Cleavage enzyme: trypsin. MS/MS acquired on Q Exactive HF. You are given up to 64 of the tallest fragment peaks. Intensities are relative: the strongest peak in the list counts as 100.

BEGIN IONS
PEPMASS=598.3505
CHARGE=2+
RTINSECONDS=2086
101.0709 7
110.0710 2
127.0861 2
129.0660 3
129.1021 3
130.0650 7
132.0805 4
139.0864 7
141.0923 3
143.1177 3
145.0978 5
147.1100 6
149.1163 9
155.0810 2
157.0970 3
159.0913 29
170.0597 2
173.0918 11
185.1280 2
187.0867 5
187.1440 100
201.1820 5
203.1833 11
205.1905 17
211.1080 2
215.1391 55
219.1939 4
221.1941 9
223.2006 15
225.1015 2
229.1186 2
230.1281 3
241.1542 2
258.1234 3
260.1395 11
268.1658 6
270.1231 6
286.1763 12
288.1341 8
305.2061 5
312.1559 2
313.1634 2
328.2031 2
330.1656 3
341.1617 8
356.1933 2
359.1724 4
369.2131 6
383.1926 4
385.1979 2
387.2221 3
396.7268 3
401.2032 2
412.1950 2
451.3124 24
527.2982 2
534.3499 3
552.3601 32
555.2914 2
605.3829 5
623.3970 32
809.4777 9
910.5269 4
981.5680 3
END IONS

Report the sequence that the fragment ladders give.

The precursor, m/z 598.3505 with charge state 2+, has neutral mass 1194.686 Da.

y series (read from the C-terminus; start 19.018, water plus a proton):
y1 451.3124: +432.2946 = K(+304.21)
y2 552.3601: +101.0477 = T
y3 623.3970: +71.0369 = A
y4 809.4777: +186.0807 = W
y5 910.5269: +101.0492 = T
y6 981.5680: +71.0411 = A
Remaining mass between the last y ion and MH+: 214.13 = a gap that fits L/I + T (order open)

Start at 1.007 (a proton) and follow the b series from the N-terminus:
b2 215.1391: +214.1318 = a gap that fits L/I + T (order open)
b3 286.1763: +71.0372 = A
b4 387.2221: +101.0458 = T

Reading, N- to C-terminus: <214.1318>ATWATK(itraq8) (unresolved stretches are given as masses).

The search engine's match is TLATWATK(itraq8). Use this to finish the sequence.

- TL: calculated 214.132, observed 214.1318
Whole peptide: calculated 1194.692 Da, measured 1194.686.

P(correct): 99%
Annotated peaks:
ion	m/z
AT-CO internal	145.0978
AT-H2O internal	155.0810
immonium W	159.0913
AT internal	173.0918
LA internal	185.1280
a2	187.1440
b2	215.1391
WA-CO internal	230.1281
WA internal	258.1234
TW-CO internal	260.1395
b3-H2O	268.1658
TW-H2O internal	270.1231
b3	286.1763
TW internal	288.1341
ATW-H2O internal	341.1617
ATW internal	359.1724
b4-H2O	369.2131
b4	387.2221
y4-NH3²⁺	396.7268
y1	451.3124
y2-H2O	534.3499
y2	552.3601
b5-H2O	555.2914
y3-H2O	605.3829
y3	623.3970
y4	809.4777
y5	910.5269
y6	981.5680